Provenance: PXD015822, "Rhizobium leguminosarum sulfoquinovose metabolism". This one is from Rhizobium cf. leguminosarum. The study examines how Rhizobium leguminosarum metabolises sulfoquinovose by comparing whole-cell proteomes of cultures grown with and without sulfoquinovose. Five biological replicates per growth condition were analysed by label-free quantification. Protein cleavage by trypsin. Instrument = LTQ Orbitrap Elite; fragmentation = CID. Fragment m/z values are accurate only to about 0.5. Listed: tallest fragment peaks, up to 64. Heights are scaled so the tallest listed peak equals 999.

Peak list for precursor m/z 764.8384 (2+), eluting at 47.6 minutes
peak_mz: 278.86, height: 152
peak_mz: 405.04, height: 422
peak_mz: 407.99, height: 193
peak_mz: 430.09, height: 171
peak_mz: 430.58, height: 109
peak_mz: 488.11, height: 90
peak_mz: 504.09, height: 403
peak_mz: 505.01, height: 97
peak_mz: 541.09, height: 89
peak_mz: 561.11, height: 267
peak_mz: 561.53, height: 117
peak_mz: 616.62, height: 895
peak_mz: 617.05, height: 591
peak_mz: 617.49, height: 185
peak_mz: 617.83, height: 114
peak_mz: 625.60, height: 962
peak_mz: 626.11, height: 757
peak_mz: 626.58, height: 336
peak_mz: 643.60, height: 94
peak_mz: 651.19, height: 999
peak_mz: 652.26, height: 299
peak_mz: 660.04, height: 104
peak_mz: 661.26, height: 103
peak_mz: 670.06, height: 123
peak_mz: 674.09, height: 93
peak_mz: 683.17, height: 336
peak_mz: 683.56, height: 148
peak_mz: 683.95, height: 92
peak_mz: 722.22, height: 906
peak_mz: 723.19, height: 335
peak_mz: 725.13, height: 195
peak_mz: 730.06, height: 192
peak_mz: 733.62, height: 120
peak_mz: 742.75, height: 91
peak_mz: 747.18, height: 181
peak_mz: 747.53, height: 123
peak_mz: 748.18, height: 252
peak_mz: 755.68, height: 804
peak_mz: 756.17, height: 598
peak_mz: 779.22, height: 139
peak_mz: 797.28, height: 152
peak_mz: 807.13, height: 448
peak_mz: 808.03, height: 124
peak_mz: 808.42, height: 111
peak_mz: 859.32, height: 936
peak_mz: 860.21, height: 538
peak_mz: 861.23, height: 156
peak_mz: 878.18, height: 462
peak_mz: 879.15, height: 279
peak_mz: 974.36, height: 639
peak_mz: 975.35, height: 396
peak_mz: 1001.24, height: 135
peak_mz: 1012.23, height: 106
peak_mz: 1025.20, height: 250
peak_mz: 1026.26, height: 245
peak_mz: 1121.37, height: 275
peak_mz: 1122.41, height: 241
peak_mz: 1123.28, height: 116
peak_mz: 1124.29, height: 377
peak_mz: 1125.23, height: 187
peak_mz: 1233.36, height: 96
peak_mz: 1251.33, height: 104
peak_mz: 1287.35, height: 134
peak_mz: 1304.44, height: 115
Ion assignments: y3 = 405.04, y4 = 504.09, y5 = 651.19, y6 = 722.22, y7 = 859.32, y7^2 = 430.09, y8 = 974.36, y9 = 1121.37, y9^2 = 561.11, y10^2 = 625.60, y11^2 = 683.17, b2 = 278.86, b3 = 407.99, b5 = 670.06, b6 = 807.13, b7 = 878.18, b8 = 1025.20, b9 = 1124.29, y10-17 = 1233.36, p-18^2 = 755.68, y4 iso1 = 505.01, y5 iso1 = 652.26, y6 iso1 = 723.19, b6 iso1 = 808.03, y7 iso1 = 860.21, b7 iso1 = 879.15, y8 iso1 = 975.35, y9 iso1 = 1122.41, b9 iso1 = 1125.23
Shortlist:
1. YDEFDHAFVTER, near certain
Modifications: none | Theoretical neutral mass: 1527.6630 Da | Precursor mass error: -0.5 ppm | Matched intensity: 62% | Bond coverage: 9 of 11 | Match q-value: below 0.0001 | Order not fixed by the main ion series: T10-R12